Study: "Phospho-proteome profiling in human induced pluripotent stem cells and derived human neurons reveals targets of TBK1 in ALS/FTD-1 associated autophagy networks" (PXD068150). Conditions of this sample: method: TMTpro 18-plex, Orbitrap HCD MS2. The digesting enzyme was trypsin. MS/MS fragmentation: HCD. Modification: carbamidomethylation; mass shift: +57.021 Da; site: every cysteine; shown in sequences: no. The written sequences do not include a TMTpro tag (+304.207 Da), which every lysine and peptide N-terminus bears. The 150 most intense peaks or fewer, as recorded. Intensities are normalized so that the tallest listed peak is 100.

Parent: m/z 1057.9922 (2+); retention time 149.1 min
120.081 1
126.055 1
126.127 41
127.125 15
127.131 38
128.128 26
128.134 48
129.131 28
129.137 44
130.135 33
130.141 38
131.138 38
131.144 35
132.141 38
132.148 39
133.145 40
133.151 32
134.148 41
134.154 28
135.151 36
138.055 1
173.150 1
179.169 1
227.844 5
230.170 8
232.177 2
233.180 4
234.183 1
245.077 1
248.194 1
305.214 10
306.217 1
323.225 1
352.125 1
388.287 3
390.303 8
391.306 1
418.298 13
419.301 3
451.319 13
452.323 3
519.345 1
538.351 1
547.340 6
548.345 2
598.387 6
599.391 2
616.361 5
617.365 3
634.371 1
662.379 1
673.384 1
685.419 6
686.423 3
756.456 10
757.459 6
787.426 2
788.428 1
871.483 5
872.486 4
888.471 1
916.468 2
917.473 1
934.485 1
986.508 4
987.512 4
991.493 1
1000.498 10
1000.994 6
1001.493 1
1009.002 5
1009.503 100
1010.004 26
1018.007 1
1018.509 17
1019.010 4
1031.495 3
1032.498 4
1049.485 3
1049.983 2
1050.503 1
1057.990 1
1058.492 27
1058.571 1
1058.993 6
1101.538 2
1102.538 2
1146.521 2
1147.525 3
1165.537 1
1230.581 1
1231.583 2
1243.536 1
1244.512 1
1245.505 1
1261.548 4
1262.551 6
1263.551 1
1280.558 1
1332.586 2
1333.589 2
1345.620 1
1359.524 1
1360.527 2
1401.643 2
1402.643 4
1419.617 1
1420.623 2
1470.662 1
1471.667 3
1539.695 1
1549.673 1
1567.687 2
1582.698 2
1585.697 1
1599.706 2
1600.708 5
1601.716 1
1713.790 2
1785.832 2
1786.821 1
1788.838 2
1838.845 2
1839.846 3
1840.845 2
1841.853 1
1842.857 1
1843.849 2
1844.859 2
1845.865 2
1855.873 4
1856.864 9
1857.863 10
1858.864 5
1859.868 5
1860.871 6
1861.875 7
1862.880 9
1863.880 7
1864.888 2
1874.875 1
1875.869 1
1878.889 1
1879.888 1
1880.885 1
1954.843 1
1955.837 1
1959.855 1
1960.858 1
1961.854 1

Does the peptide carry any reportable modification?
Yes, the peptide has phosphorylation on S3.

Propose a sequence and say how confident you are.
IES(ph)GNEDDDASFK
Assignment confidence: 99%

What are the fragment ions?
[(120.08, "imm(F)"), (126.13, "tag reporter"), (127.13, "tag reporter"), (127.13, "tag reporter"), (128.13, "tag reporter"), (128.13, "tag reporter"), (129.13, "tag reporter"), (129.14, "tag reporter"), (130.14, "tag reporter"), (130.14, "tag reporter"), (131.14, "tag reporter"), (131.14, "tag reporter"), (132.14, "tag reporter"), (132.15, "tag reporter"), (133.15, "tag reporter"), (133.15, "tag reporter"), (134.15, "tag reporter"), (134.15, "tag reporter"), (135.15, "tag reporter"), (305.21, "whole tag"), (306.22, "whole tag iso1"), (390.30, "a1"), (391.31, "a1 iso1"), (418.30, "b1"), (419.30, "b1 iso1"), (451.32, "y1"), (452.32, "y1 iso1"), (519.35, "a2"), (547.34, "b2"), (548.35, "b2 iso1"), (598.39, "y2"), (599.39, "y2 iso1"), (616.36, "b3-H3PO4"), (617.37, "b3-H3PO4 iso1"), (673.38, "b4-H3PO4"), (685.42, "y3"), (686.42, "y3 iso1"), (756.46, "y4"), (757.46, "y4 iso1"), (787.43, "b5-H3PO4"), (788.43, "b5-H3PO4 iso1"), (871.48, "y5"), (872.49, "y5 iso1"), (916.47, "b6-H3PO4"), (917.47, "b6-H3PO4 iso1"), (986.51, "y6"), (987.51, "y6 iso1"), (1009.00, "p-H3PO4(2+)"), (1031.50, "b7-H3PO4"), (1049.49, "p-NH3(2+)"), (1049.98, "p-NH3(2+) iso1"), (1057.99, "p(2+)"), (1101.54, "y7"), (1102.54, "y7 iso1"), (1146.52, "b8-H3PO4"), (1147.53, "b8-H3PO4 iso1"), (1230.58, "y8"), (1261.55, "b9-H3PO4"), (1262.55, "b9-H3PO4 iso1"), (1263.55, "b9-H3PO4 iso2"), (1332.59, "b10-H3PO4"), (1333.59, "b10-H3PO4 iso1"), (1359.52, "b9"), (1401.64, "y10"), (1419.62, "b11-H3PO4"), (1470.66, "y11-H3PO4"), (1599.71, "y12-H3PO4")]

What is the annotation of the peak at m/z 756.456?
m/z 756.456 = y4; the last 4 residues (ASFK), charge 1+.

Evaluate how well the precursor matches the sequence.
A theoretical m/z of 1057.9924 puts the error at -0.2 ppm.